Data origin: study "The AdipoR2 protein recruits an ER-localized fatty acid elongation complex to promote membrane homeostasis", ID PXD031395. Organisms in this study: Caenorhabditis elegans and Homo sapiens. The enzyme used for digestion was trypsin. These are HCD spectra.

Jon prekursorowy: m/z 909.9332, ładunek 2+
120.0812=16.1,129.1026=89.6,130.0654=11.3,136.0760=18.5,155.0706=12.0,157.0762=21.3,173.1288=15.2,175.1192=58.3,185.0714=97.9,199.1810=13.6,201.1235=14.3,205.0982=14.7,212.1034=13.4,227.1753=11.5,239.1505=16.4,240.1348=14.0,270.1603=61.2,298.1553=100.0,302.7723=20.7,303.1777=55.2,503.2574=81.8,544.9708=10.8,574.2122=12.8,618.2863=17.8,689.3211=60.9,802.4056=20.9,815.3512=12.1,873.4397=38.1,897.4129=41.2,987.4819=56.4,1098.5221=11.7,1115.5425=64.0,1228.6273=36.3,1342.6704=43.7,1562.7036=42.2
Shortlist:
  KQC[Methylthio]ANLQNAIADAEQR - almost certain, 99%
Modified residues: methylthio (MMTS) blocking on C3 | Chemical formula: C72H123N25O26S2 | Calculated monoisotopic mass: 1817.8513 Da | Precursor error: +0.3 ppm | Bonds covered: 12 of 15 | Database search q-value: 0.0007 | Protein's organism: Homo sapiens | Observed mass: 1817.852 Da | Order taken from the database: K1-Q2, C3-A4, A13-E14
Labelled peaks:
120.0812=16.1 ?,129.1026=89.6 ?,130.0654=11.3 ?,136.0760=18.5 ?,155.0706=12.0 ?,157.0762=21.3 ?,173.1288=15.2 ?,175.1192=58.3 y1,185.0714=97.9 ?,199.1810=13.6 ?,201.1235=14.3 ?,205.0982=14.7 ?,212.1034=13.4 ?,227.1753=11.5 ?,239.1505=16.4 b2-H2O,240.1348=14.0 b2-NH3,270.1603=61.2 ?,298.1553=100.0 ?,302.7723=20.7 ?,303.1777=55.2 y2,503.2574=81.8 y4,544.9708=10.8 ?,574.2122=12.8 b5-NH3,618.2863=17.8 y5,689.3211=60.9 y6,802.4056=20.9 y7,815.3512=12.1 b7-NH3,873.4397=38.1 y8,897.4129=41.2 ?,987.4819=56.4 y9,1098.5221=11.7 y10-NH3,1115.5425=64.0 y10,1228.6273=36.3 y11,1342.6704=43.7 y12,1562.7036=42.2 y14